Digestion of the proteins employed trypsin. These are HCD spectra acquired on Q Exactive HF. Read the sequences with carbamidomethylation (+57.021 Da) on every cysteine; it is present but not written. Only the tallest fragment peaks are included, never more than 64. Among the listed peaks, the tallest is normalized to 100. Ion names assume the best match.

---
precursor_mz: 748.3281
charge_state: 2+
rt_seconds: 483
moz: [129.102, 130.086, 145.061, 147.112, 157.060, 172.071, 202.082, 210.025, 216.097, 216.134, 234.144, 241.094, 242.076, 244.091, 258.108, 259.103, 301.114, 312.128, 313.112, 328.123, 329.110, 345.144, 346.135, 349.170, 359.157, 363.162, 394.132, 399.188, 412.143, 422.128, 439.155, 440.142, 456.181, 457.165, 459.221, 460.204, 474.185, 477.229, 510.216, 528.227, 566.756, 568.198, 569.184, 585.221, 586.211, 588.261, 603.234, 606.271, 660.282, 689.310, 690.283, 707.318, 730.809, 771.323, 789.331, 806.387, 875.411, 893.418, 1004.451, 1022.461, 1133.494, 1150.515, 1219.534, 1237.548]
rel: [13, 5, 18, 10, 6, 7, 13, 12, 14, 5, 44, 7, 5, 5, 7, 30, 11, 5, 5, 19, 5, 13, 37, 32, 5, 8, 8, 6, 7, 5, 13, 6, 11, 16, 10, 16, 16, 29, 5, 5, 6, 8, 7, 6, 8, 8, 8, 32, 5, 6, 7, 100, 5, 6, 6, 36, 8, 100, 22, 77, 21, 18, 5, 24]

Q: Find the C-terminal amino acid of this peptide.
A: Lysine (K)

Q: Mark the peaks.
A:
m/z 147.11: y_1 +K
m/z 234.14: y_2 +S
m/z 349.17: y_3 +D
m/z 477.23: y_4 +Q
m/z 606.27: y_5 +E
m/z 707.32: y_6 +T
m/z 806.39: y_7 +V
m/z 893.42: y_8 +S
m/z 1022.46: y_9 +E
m/z 1150.52: y_10 +Q
m/z 1237.55: y_11 +S
m/z 145.06: b_2 +SG
m/z 259.10: b_3 +N
m/z 346.14: b_4 +S
m/z 603.23: b_6 +QE
m/z 789.33: b_8 +SV
m/z 129.10: y_1-18
m/z 130.09: y_1-17
m/z 216.13: y_2-18
m/z 459.22: y_4-18
m/z 460.20: y_4-17
m/z 588.26: y_5-18
m/z 689.31: y_6-18
m/z 875.41: y_8-18
m/z 1004.45: y_9-18
m/z 1133.49: y_10-17
m/z 566.76: y_10-18^2
m/z 1219.53: y_11-18
m/z 241.09: b_3-18
m/z 242.08: b_3-17
m/z 328.12: b_4-18
m/z 329.11: b_4-17
m/z 456.18: b_5-18
m/z 457.17: b_5-17
m/z 585.22: b_6-18
m/z 586.21: b_6-17
m/z 771.32: b_8-18
m/z 172.07: internal-GN
m/z 202.08: internal-NS
m/z 216.10: internal-SQ
m/z 244.09: internal-QD
m/z 258.11: internal-QE
m/z 359.16: internal-TEQ
m/z 474.19: internal-TEQD

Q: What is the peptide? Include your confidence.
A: SGNSQESVTEQDSK (almost certain, 99%)

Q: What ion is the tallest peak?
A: m/z 893.418 = y_8; the last 8 residues (SVTEQDSK), charge 1+.

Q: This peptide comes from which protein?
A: Immunoglobulin kappa constant (IGKC, P01834), residues 49 to 62 (other genes whose proteins hold it: 1).

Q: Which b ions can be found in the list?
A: b2, b3, b4, b6 and b8.

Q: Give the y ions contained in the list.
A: y1, y2, y3, y4, y5, y6, y7, y8, y9, y10 and y11.